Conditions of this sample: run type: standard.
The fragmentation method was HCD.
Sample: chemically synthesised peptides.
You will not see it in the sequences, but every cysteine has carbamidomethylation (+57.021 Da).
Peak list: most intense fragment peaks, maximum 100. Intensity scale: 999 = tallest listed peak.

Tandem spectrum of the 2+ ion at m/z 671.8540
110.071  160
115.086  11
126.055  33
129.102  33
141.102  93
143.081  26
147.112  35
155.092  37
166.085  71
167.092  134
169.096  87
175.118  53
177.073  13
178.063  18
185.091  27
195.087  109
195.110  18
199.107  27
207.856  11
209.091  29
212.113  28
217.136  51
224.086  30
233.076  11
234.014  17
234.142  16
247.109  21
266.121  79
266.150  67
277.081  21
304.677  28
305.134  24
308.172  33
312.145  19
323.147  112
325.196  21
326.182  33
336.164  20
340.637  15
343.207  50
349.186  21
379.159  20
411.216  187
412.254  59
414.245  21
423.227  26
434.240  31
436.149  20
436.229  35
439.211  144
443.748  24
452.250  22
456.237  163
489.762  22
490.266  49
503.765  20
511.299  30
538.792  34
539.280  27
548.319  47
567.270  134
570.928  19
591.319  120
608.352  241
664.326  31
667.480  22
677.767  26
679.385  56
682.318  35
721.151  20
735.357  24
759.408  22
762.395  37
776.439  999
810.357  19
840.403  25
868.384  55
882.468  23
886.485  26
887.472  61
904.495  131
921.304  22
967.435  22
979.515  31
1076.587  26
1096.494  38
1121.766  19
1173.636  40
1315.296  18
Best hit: MLGHQPAPPAPAR
Chance of being right: 0.99
Lower-ranked matches: none
Mods: none
Formula: C59H95N19O15S
Calculated mass: 1341.6976 Da
Precursor mass error: -3.1 ppm
Stretches of unproven order: M1-H4, P11-A12
Fragment ions: 110.071 [immonium H]; 141.102 [int. PA-28]; 167.092 [int. GH-28]; 169.096 [int. PA]; 175.118 [y1]; 195.087 [int. GH]; 217.136 [a2]; 266.150 [int. PAP]; 304.677 [y6(2+)]; 308.172 [int. LGH]; 323.147 [int. GHQ]; 325.196 [y3-18]; 326.182 [y3-17]; 343.207 [y3]; 411.216 [a4]; 414.245 [y4]; 434.240 [int. PAPPA]; 436.229 [int. LGHQ]; 439.211 [b4]; 456.237 [b9-18(2+)]; 511.299 [y5]; 567.270 [b5]; 591.319 [y6-17]; 608.352 [y6]; 664.326 [b6]; 679.385 [y7]; 735.357 [b7]; 759.408 [y8-17]; 776.439 [y8]; 887.472 [y9-17]; 904.495 [y9]